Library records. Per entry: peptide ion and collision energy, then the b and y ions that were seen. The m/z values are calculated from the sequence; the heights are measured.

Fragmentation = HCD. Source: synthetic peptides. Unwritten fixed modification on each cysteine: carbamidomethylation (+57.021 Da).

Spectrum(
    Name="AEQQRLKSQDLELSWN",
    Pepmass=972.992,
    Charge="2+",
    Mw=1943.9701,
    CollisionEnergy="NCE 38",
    peak_mz=[133.0608, 201.0870, 319.1401, 329.1456, 535.2911, 592.8046, 613.3052, 649.3466, 713.8679, 726.3893, 854.4843, 941.5163, 1069.5748, 1184.6018, 1297.6859, 1426.7285, 1539.8125],
    i=[20, 43, 45, 28, 20, 37, 100, 19, 19, 69, 86, 26, 21, 97, 18, 45, 12],
    label=["y1+", "b2+", "y2+", "b3+", "b9++", "b10++", "b5+", "b11++", "b12++", "b6+", "b7+", "b8+", "b9+", "b10+", "b11+", "b12+", "b13+"]
)

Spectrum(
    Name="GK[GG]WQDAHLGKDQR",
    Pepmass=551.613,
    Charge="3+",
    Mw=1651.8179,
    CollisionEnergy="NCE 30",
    peak_mz=[175.1190, 300.1666, 303.1775, 358.7061, 418.2045, 427.2356, 462.7541, 469.2174, 486.2459, 520.2676, 584.2969, 603.3209, 675.8311, 677.3365, 716.4050, 729.3315, 798.4055, 800.3686, 853.4639, 924.5010, 937.4275, 1039.5280],
    i=[2, 14, 45, 2, 2, 4, 16, 4, 6, 10, 17, 19, 6, 100, 11, 2, 1, 1, 3, 2, 2, 5],
    label=["y1+", "b2+", "y2+", "y6++", "y3+", "y7++", "y8++", "b7++", "b3+", "y9++", "y10++", "y5+", "b11++", "y11++", "y6+", "b5+", "y12++", "b6+", "y7+", "y8+", "b7+", "y9+"]
)

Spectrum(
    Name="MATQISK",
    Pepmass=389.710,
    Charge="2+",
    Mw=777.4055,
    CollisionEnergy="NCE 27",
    peak_mz=[147.1128, 203.0849, 234.1448, 288.6712, 304.1326, 347.2289, 432.1911, 475.2875, 576.3351, 647.3723],
    i=[11, 23, 22, 2, 2, 23, 1, 10, 77, 100],
    label=["y1+", "b2+", "y2+", "y5++", "b3+", "y3+", "b4+", "y4+", "y5+", "y6+"]
)

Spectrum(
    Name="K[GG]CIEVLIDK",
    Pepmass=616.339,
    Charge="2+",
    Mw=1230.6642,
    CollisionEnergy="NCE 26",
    peak_mz=[147.1128, 262.1397, 375.2238, 403.1758, 429.2311, 485.7731, 488.3079, 516.2599, 587.3763, 645.3025, 716.4189, 744.3709, 829.5029, 857.4550, 970.5390, 989.5336, 1085.5659],
    i=[29, 100, 45, 36, 2, 1, 46, 36, 27, 19, 49, 42, 89, 51, 51, 41, 20],
    label=["y1+", "y2+", "y3+", "b2+", "b6++", "b7++", "y4+", "b3+", "y5+", "b4+", "y6+", "b5+", "y7+", "b6+", "b7+", "y8+", "b8+"]
)

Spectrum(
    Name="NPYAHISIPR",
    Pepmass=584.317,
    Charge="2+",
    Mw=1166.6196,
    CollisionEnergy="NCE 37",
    peak_mz=[175.1190, 212.1030, 272.1717, 361.7190, 375.1663, 385.2558, 397.2376, 446.2034, 472.2878, 527.2957, 583.2623, 585.3719, 722.4308, 783.3784, 793.4679, 956.5312, 1053.5840],
    i=[27, 14, 40, 28, 21, 12, 12, 5, 57, 16, 8, 49, 72, 5, 100, 41, 5],
    label=["y1+", "b2+", "y2+", "y6++", "b3+", "y3+", "y7++", "b4+", "y4+", "y9++", "b5+", "y5+", "y6+", "b7+", "y7+", "y8+", "y9+"]
)

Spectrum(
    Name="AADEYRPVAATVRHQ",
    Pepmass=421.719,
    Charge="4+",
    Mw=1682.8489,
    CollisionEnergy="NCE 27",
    peak_mz=[143.0815, 147.0764, 258.1085, 270.1561, 284.1353, 320.6799, 356.1985, 378.8879, 391.7170, 433.2423, 440.2365, 451.7220, 476.2565, 487.2405, 489.7776, 514.5988, 538.2778, 539.3049, 567.8282, 640.3525, 649.3598, 711.3896, 713.8811, 771.3946, 782.4268, 902.4366, 973.4738, 978.5479],
    i=[50, 27, 7, 5, 7, 19, 18, 2, 10, 22, 15, 7, 17, 2, 6, 100, 47, 23, 5, 32, 27, 17, 16, 12, 10, 9, 2, 1],
    label=["b2+", "y1+", "b3+", "y4++", "y2+", "y5++", "y6++", "y10+++", "y7++", "y11+++", "y3+", "b8++", "y12+++", "b9++", "y9++", "y13+++", "y14+++", "y4+", "y10++", "y5+", "y11++", "y6+", "y12++", "y13++", "y7+", "b8+", "b9+", "y9+"]
)

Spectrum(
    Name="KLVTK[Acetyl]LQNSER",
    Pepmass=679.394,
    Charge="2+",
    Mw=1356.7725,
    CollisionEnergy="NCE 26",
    peak_mz=[175.1190, 242.1863, 304.1616, 341.2547, 391.1936, 442.3024, 505.2365, 509.2698, 558.8040, 612.4079, 615.3461, 633.2951, 725.4920, 746.3792, 853.5505, 916.4847, 967.5935, 1017.5323, 1116.6007, 1183.6681, 1229.6848],
    i=[25, 21, 2, 29, 10, 7, 16, 8, 9, 13, 10, 31, 15, 43, 4, 31, 3, 100, 90, 11, 45],
    label=["y1+", "b2+", "y2+", "b3+", "y3+", "b4+", "y4+", "y8++", "y9++", "b5+", "y10++", "y5+", "b6+", "y6+", "b7+", "y7+", "b8+", "y8+", "y9+", "b10+", "y10+"]
)

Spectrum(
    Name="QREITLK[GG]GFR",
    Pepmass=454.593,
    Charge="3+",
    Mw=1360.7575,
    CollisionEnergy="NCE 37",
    peak_mz=[175.1190, 207.6084, 285.1670, 311.1770, 322.1874, 379.2088, 414.2096, 527.2936, 621.3467, 628.3413, 734.4308, 741.4254, 835.4785],
    i=[29, 4, 9, 2, 10, 100, 32, 24, 50, 30, 19, 20, 5],
    label=["y1+", "b3++", "b2+", "y4++", "y2+", "y3+", "b3+", "b4+", "y4+", "b5+", "y5+", "b6+", "y6+"]
)

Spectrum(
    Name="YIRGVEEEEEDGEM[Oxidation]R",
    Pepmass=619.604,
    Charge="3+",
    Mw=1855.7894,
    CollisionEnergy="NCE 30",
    peak_mz=[175.1190, 254.6128, 277.1547, 295.1765, 312.1263, 322.1544, 359.6978, 376.6476, 424.2191, 433.2558, 441.1689, 451.1969, 488.7404, 490.2773, 508.2184, 553.2617, 589.3456, 623.2454, 718.3882, 752.2880, 790.8283, 847.4308, 881.3306, 976.4734, 1010.3731, 1105.5160, 1139.4158, 1234.5586],
    i=[17, 5, 8, 3, 9, 28, 10, 3, 20, 14, 2, 13, 20, 6, 86, 13, 46, 100, 73, 73, 8, 79, 38, 64, 6, 28, 2, 3],
    label=["y1+", "y4++", "b2+", "b5++", "y5++", "y2+", "b6++", "y6++", "b7++", "b3+", "y7++", "y3+", "b8++", "b4+", "y4+", "b9++", "b5+", "y5+", "b6+", "y6+", "y13++", "b7+", "y7+", "b8+", "y8+", "b9+", "y9+", "b10+"]
)

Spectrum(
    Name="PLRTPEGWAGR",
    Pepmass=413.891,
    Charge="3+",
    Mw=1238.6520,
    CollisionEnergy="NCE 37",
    peak_mz=[175.1190, 184.1263, 211.1441, 232.1404, 234.6501, 283.1765, 303.1775, 347.6978, 367.2452, 376.2085, 386.6905, 437.2143, 468.2929, 489.2568, 515.2649, 533.2775, 546.2783, 571.8069, 675.3209, 694.3882, 751.4097, 772.3737, 873.4213],
    i=[58, 6, 8, 27, 11, 3, 100, 2, 20, 1, 7, 1, 28, 24, 18, 1, 80, 59, 17, 10, 22, 25, 10],
    label=["y1+", "b3++", "b2+", "y2+", "b4++", "b5++", "y3+", "b6++", "b3+", "b7++", "y7++", "y8++", "b4+", "y4+", "y9++", "b10++", "y5+", "y10++", "y6+", "b6+", "b7+", "y7+", "y8+"]
)